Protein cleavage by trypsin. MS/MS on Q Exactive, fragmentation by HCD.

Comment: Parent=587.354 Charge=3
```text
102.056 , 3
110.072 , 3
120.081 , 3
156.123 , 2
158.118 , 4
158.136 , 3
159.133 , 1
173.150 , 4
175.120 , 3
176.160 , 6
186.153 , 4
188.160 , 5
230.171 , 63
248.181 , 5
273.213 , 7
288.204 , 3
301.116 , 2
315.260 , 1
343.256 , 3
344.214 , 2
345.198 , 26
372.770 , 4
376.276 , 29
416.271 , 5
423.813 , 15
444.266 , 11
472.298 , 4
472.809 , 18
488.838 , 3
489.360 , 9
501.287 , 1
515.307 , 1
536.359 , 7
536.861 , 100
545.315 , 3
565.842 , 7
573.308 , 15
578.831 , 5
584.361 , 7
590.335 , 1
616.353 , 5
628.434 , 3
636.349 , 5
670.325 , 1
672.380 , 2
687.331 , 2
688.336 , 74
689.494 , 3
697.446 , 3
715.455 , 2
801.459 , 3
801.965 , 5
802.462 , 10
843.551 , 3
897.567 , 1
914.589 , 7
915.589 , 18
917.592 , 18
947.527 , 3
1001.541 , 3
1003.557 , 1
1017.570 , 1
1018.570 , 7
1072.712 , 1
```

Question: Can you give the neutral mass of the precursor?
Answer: Using (m/z − 1.00728) × 3, the mass is 1759.040 Da.

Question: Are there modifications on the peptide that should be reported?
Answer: Yes, this peptide has a TMT 6/10/11-plex tag on the N-terminus, a TMT 6/10/11-plex tag on K7 and a TMT 6/10/11-plex tag on K9.

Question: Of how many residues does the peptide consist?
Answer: 9 amino acid residues.

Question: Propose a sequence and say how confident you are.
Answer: [TMT6plex]-DVEDPEK[TMT6plex]IK[TMT6plex], probability 99%

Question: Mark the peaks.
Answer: 536.86 -> y5++; 688.34 -> b4; 230.17 -> whole tag; 376.28 -> y1; 345.20 -> b1; 573.31 -> b3; 423.81 -> y3++; 444.27 -> b2; 489.36 -> y2; 584.36 -> PEK[TMT6plex] internal; 416.27 -> a2; 636.35 -> b7++; 102.06 -> immonium E; 545.32 -> a3; 697.45 -> PEK[TMT6plex]I internal; 670.33 -> b4-H2O; 1072.71 -> y5